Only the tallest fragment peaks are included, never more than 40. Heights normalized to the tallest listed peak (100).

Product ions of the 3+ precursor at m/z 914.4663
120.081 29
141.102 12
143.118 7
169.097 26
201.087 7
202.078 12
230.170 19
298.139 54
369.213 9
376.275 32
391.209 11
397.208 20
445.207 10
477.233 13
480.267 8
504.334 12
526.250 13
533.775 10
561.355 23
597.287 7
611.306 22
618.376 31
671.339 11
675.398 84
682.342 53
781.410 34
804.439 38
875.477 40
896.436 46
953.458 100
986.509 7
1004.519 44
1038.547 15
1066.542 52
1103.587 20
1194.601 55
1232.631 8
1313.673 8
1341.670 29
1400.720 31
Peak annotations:
376.28 y1 +K[+229.1629]
504.33 y2 +Q
561.36 y3 +G
618.38 y4 +G
675.40 y5 +G
804.44 y6 +E
875.48 y7 +A
1004.52 y8 +E
1103.59 y9 +V
1232.63 y10 +E
1400.72 y12 +PA
480.27 b2 +[+229.1629]-SY
611.31 b3 +M
682.34 b4 +A
781.41 b5 +V
896.44 b6 +D
953.46 b7 +G
1066.54 b8 +I
1194.60 b9 +Q
1341.67 b10 +F
986.51 y8-H2O
1038.55 a8
1313.67 a10
141.10 PA-CO internal
169.10 PA internal
201.09 AE internal
298.14 PAE internal
397.21 PAEV internal
445.21 FPAE internal
526.25 PAEVE internal
597.29 PAEVEA internal
120.08 immonium F
230.17 intact tag
Proposed peptides:
#1 [+229.1629]-SYMAVDGIQFPAEVEAEGGGQK[+229.1629] - 99%
PTMs: a TMT 6/10/11-plex tag on the N-terminus and a TMT 6/10/11-plex tag on K22
Formula: C115[13C]8H191N27[15N]2O39S
Theoretical neutral mass: 2740.3784 Da
Matched intensity: 93%
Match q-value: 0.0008
From protein: DUF4292 domain-containing protein (EU348_05575, A0A411DJZ7)
Location: 187-208
Observed mass: 2740.377 Da
Order not fixed by the main ion series: S1-Y2, P11-A12

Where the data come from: The sample was sourced from Chryseobacterium sp. P567. Recorded for this sample: strain: WX1; material: cells; time: 24 h; medium: doxycycline degradation medium. The digesting enzyme was trypsin. Tandem mass spectra were obtained on Orbitrap Exploris 480 by means of HCD fragmentation.